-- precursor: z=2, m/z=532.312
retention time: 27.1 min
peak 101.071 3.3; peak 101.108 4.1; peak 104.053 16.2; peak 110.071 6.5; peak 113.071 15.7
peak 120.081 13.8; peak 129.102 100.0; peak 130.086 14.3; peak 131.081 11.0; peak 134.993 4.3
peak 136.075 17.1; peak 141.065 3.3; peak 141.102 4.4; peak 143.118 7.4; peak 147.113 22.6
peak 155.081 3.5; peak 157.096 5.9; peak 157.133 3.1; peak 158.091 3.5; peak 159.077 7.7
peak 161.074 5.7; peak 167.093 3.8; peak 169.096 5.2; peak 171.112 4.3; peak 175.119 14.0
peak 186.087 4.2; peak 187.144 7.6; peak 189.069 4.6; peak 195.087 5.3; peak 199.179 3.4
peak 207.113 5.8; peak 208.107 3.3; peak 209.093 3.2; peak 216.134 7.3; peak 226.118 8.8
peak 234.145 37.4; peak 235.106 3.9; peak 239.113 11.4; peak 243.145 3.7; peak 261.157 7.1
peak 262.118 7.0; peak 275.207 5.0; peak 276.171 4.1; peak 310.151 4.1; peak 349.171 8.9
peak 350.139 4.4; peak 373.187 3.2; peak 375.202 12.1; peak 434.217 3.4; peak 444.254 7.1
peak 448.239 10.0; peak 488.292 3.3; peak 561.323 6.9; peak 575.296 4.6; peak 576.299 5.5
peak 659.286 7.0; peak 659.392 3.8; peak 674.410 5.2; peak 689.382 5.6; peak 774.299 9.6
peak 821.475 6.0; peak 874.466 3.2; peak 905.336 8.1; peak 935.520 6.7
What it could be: unidentified

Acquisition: Taxonomy: Prorocentrum donghaiense. Sample details: material: cells (field phytoplankton); setting: coastal sea, dinoflagellate bloom area; extract: tryptic peptides, high-pH reversed-phase fraction. enzyme=trypsin. Instrument: Q Exactive HF (fragmentation by HCD).